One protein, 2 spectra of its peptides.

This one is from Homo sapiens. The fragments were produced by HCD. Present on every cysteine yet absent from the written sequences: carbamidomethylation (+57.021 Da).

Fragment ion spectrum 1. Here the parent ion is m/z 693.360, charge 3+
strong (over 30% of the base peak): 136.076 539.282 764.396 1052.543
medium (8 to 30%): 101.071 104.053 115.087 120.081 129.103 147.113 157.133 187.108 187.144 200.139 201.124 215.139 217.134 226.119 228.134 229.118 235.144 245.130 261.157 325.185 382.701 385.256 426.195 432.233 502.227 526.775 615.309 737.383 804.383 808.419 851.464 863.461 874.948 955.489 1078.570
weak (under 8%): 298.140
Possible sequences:
- PEAQLPQVYPFAADLYQK [99%]
Labelled peaks: imm. Q 101.071; imm. F 120.081; y(1)-H2O 129.103; imm. Y 136.076; y(1) 147.113; int. QV-CO 200.139; int. DL-CO 201.124; int. PF-CO 217.134; int. PQ 226.119; int. QV 228.134; int. DL 229.118; int. PF 245.130; b(3) 298.140; int. PQV 325.185; b(4) 426.195; int. PFAAD 502.227; y(9)^2+ 526.775; b(5) 539.282; y(6) 737.383; b(7) 764.396; y(7) 808.419; b(8) 863.461; y(8) 955.489; y(9) 1052.543

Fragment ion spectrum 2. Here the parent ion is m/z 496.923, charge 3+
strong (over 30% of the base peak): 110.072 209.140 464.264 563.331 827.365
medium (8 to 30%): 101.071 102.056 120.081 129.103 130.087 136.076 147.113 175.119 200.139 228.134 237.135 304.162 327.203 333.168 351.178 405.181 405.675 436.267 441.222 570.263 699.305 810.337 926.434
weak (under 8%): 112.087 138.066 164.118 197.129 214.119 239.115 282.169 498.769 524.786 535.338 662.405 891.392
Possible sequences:
- HVNLVVQEEHER [99%]
Labelled peaks: imm. Q 101.071; imm. E 102.056; imm. H 110.072; imm. R-NH3 112.087; y(1) 175.119; int. NL-CO 200.139; a(2) 209.140; int. VN 214.119; int. NL 228.134; b(2) 237.135; b(5)^2+ 282.169; y(2) 304.162; int. VNL 327.203; b(3)-H2O 333.168; b(3) 351.178; y(6)-H2O^2+ 405.181; y(6)-NH3^2+ 405.675; a(4) 436.267; y(3) 441.222; b(4) 464.264; a(5) 535.338; b(5) 563.331; y(4) 570.263; b(6) 662.405; y(5) 699.305; y(6)-NH3 810.337; y(6) 827.365; y(7) 926.434

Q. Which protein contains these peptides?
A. Ras GTPase-activating-like protein IQGAP1 (IQGAP1, P46940).